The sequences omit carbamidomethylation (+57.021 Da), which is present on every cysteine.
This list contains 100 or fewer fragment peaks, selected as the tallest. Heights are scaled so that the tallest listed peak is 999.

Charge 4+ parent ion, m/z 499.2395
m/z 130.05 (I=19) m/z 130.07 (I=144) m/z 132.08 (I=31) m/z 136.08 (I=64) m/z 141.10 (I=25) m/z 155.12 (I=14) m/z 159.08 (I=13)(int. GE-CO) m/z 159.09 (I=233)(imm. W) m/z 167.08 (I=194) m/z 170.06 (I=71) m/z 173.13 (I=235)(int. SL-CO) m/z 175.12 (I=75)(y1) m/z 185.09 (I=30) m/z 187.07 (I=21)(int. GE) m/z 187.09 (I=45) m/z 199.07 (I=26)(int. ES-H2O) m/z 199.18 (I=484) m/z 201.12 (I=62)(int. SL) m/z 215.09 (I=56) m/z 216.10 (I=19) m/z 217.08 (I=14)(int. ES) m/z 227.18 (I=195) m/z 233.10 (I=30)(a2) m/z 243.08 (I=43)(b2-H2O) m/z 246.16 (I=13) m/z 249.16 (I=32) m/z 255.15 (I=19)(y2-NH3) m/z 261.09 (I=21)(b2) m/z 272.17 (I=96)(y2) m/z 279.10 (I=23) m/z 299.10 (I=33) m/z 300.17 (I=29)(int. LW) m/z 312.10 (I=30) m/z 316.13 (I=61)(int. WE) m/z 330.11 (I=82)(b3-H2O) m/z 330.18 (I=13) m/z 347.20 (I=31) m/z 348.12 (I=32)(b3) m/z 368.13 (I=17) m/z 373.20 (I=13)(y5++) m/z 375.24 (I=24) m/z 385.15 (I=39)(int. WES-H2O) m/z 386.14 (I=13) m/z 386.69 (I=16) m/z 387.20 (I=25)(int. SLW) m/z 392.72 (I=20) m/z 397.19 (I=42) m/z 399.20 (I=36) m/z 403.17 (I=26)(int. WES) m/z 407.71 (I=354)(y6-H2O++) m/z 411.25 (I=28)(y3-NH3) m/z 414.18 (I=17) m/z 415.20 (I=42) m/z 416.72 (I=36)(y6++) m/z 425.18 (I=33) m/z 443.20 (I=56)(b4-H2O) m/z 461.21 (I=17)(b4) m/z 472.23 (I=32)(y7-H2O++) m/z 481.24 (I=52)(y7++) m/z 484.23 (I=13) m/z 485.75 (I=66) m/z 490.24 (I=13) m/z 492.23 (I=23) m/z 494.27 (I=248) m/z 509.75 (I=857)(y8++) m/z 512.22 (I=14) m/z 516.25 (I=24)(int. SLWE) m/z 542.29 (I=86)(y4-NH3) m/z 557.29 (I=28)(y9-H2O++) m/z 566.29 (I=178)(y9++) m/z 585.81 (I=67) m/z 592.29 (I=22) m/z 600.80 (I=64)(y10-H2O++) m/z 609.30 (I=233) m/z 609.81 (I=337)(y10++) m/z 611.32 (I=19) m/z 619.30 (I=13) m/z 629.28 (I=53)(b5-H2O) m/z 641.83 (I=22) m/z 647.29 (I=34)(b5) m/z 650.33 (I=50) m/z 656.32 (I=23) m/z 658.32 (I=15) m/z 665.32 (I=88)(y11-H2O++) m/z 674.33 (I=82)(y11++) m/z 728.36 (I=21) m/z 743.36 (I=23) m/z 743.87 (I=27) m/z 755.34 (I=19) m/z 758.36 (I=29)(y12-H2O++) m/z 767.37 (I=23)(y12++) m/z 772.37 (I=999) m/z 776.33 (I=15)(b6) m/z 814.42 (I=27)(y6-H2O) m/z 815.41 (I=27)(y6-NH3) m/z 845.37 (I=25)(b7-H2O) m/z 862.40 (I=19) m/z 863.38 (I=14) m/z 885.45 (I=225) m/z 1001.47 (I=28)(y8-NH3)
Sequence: EMSLWESLGESWMRPR (high)
Mods: none
Formula: C87H132N24O26S2
Precursor mass error: +5.2 ppm
Share of listed intensity explained: 48%
Backbone bonds with an ion: 12 of 15
Protein match: Epidermal growth factor receptor kinase substrate 8-like protein 2 (EPS8L2, Q9H6S3)
Location: 388-403
Species: Homo sapiens
Neutral mass: 1992.929 Da
Probably co-isolated: ILYDFTAR, charge 2, m/z 499.77; its peaks: b2 227.18, y2 246.16, y3 347.20, y4 494.27, y5 609.30, y6 772.37, y7 885.45

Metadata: The biological source of the sample is Homo sapiens. Proteolysis was carried out with trypsin. Fragmentation was carried out by HCD.